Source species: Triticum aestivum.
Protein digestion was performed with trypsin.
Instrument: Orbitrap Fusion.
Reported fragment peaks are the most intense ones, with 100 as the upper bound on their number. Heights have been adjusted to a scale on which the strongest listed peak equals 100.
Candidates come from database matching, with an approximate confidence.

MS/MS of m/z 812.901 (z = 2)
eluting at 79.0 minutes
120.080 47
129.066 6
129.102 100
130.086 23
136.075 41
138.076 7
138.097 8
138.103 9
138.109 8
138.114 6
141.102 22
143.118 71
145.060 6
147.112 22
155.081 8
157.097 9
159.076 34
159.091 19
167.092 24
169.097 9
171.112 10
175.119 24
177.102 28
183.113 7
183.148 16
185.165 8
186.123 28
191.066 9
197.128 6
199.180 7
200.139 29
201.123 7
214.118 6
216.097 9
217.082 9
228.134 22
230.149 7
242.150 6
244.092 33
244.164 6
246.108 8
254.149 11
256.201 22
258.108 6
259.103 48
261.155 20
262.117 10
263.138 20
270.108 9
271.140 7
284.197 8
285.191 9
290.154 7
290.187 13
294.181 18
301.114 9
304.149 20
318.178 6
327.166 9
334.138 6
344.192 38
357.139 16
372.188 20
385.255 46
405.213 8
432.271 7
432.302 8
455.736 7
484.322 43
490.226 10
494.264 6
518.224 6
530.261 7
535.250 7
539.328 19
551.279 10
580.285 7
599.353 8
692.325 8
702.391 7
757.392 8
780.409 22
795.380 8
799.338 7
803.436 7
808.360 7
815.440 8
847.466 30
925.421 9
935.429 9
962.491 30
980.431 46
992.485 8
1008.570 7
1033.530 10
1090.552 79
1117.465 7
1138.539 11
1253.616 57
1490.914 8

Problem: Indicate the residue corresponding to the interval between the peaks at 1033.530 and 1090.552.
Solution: The two peaks differ by 57.022; this matches glycine (G), residue mass 57.021.

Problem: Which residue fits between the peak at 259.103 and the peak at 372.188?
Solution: For a gap of 113.085, the match is leucine or isoleucine (L/I), with residue mass 113.084.

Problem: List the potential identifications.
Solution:
- GSNIYGADFTDVPLR	firm

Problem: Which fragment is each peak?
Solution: y1 = 175.12, y3 = 385.26, y4 = 484.32, y5 = 599.35, y7 = 847.47, y8 = 962.49, y9 = 1033.53, y10 = 1090.55, y11 = 1253.62, b2 = 145.06, b3 = 259.10, b4 = 372.19, b5 = 535.25, b5-NH3 = 518.22, a4 = 344.19, internal GAD = 244.09, internal ADF = 334.14, internal IYGA = 405.21, imm F = 120.08, imm Y = 136.08